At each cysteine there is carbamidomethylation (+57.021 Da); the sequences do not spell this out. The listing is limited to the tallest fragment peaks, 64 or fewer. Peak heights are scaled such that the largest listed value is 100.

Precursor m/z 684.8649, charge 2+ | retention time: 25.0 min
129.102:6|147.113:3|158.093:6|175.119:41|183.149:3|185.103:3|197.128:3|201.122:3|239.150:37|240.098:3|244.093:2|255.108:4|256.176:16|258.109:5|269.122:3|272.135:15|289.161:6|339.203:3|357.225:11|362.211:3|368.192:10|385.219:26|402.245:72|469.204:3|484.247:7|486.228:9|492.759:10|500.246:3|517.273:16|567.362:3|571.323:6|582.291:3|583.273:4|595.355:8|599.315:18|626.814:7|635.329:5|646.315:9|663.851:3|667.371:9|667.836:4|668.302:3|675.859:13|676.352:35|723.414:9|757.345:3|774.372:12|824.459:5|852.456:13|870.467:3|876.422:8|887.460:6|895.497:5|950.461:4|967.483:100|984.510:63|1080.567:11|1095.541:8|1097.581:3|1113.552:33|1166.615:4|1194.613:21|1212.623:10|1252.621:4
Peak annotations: 175.119: y1 | 289.161: y2 | 402.245: y3 | 517.273: y4 | 646.315: y5 | 774.372: y6 | 887.460: y7 | 984.510: y8 | 492.759: y8 2+ | 1113.552: y9 | 635.329: y10 2+ | 256.176: b2 | 385.219: b3 | 595.355: b5 | 723.414: b6 | 362.211: b6 2+ | 852.456: b7 | 967.483: b8 | 484.247: b8 2+ | 1080.567: b9 | 1194.613: b10 | 158.093: y1-NH3 | 272.135: y2-NH3 | 500.246: y4-NH3 | 757.345: y6-NH3 | 1095.541: y9-H2O | 1252.621: y10-NH3 | 626.814: y10-NH3 2+ | 239.150: b2-NH3 | 368.192: b3-NH3 | 950.461: b8-NH3 | 357.225: a3 | 567.362: a5 | 824.459: a7 | 1166.615: a10 | 675.859: precursor-H2O 2+ | 676.352: precursor-NH3 2+ | 240.098: int QE-H2O | 258.109: int QE | 339.203: int PLQ | 583.273: int PLQED
Putative IDs:
#1 VREPLQEDINR - 99%
PTMs: none; Elemental formula: C57H97N19O20; Explained intensity: 85%; Cleavages seen: 10 of 10; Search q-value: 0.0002; Residues the ladder does not order: none

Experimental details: Sample conditions: organism: Metallosphaera javensis and Candidatus Micrarchaeota ARM-1; material: whole cells; treatment: co-culture with symbiont ARM-1. The proteins had been digested by trypsin. Spectra from Orbitrap Exploris 480, fragmentation method HCD.